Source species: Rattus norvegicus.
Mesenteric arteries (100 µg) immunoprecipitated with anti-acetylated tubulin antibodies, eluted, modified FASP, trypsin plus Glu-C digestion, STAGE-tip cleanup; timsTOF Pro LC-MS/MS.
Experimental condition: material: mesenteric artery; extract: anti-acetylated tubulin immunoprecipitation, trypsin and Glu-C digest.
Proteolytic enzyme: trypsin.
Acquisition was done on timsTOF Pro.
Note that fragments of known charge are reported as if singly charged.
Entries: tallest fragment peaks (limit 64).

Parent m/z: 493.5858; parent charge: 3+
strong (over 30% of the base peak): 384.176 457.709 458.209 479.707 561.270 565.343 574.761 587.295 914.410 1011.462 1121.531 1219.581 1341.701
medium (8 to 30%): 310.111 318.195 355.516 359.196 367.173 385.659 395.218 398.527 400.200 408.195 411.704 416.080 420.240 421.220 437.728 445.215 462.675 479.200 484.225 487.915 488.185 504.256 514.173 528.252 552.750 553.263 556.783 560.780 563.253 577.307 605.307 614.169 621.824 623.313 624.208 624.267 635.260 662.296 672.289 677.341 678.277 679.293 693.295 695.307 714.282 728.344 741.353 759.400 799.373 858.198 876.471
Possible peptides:
#1 HVVD(-h2o)ATHGDPHALK [toss-up]
#2 HVVDAT(-h2o)HGDPHALK [long shot]
From protein: Glutamyl endopeptidase (sspA, P0C1U8)
Protein positions: 119-132
Taxon: Staphylococcus aureus
Precursor neutral mass: 1477.736 Da
Interpreted peaks, taking the likeliest candidate: 565.343 -> y5, 437.728 -> y8 2+, 621.824 -> y12 2+, 1341.701 -> y13, 504.256 -> b5, 605.307 -> b6, 799.373 -> b8, 400.200 -> b8 2+, 914.410 -> b9, 457.709 -> b9 2+, 1011.462 -> b10, 574.761 -> b11 2+, 1219.581 -> b12, 318.195 -> b3-H2O, 587.295 -> b6-H2O, 577.307 -> a6, 487.915 -> parent-NH3 3+, 310.111 -> internal HGD, 367.173 -> internal ATHG